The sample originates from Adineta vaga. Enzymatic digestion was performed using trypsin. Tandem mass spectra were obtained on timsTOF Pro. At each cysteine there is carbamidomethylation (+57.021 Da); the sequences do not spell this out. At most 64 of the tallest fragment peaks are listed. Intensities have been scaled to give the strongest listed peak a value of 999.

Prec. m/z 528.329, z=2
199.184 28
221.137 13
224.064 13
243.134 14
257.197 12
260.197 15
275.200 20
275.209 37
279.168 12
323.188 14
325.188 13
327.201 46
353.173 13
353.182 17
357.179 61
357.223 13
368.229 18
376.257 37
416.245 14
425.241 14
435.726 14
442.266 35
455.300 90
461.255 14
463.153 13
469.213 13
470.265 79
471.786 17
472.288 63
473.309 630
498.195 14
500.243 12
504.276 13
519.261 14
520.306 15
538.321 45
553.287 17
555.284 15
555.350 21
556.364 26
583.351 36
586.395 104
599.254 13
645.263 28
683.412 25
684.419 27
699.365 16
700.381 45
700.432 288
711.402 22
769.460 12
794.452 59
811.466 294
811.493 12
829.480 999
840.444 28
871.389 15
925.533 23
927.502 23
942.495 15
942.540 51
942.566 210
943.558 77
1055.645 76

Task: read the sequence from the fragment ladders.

With m/z 528.329 and charge 2+, the precursor has a neutral mass of 1054.643 Da.

y series, read from the C-terminus, starting from water plus a proton (19.018):
y2 275.209: +256.191 = tentatively K + K
y3 376.257: +101.048 = T
y4 473.309: +97.052 = P
y5 586.395: +113.086 = L/I
y6 700.432: +114.037 = N
y7 829.480: +129.048 = E
y8 942.566: +113.086 = L/I
From the last y ion to the intact peptide (MH+): 113.08 = L/I

From the N-terminus, the b series, with one proton (1.007) as its origin:
b? 470.265: +469.258 = residues left unassigned
b? 583.351: +113.086 = L/I

What the steps support is LLENLPT{256.191}; they leave the rest open. Read L as L or I.

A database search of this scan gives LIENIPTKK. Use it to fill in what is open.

256.191: KK, 256.190 by calculation
The peptide's calculated mass is 1054.639 Da.

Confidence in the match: confident, 99%
Marked peaks:
ion	m/z
y7	829.48
y4	473.31
y7-H2O	811.47
y6	700.43
y8	942.57
y5	586.40
y4-H2O	455.30
b4	470.27
p	1055.65
internal IEN	357.18
internal PTK	327.20
y2	275.21
y3	376.26
b5	583.35
a4	442.27
a2	199.18
y6-NH3	683.41
y8-NH3	925.53
a5	555.35
y8^2+	471.79
internal IE	243.13
internal NIP	325.19
y2-H2O	257.20